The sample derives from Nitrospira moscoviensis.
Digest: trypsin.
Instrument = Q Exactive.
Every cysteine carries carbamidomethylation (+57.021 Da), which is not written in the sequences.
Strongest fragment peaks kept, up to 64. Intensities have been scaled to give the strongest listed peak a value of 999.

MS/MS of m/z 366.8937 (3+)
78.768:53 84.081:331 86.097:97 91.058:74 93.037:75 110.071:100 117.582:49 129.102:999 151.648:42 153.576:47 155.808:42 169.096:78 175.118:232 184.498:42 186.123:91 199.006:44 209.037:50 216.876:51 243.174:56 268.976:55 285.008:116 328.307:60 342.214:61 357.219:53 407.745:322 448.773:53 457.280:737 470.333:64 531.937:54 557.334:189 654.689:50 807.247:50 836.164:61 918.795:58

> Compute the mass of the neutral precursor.
1097.659 Da, the result of (m/z minus 1.00728) times 3.

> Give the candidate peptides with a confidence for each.
GKVTRPSVVR
Probability correct: 99%

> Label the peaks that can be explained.
457.280: y8++
84.081: imm(K-NH3)
407.745: y7++
175.118: y1
557.334: y5
186.123: b2
169.096: b2-NH3
448.773: y8-NH3++
357.219: y6++

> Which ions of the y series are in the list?
y1, y5, y6, y7 and y8.

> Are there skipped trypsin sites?
The chain stayed uncut after K2, which makes 1.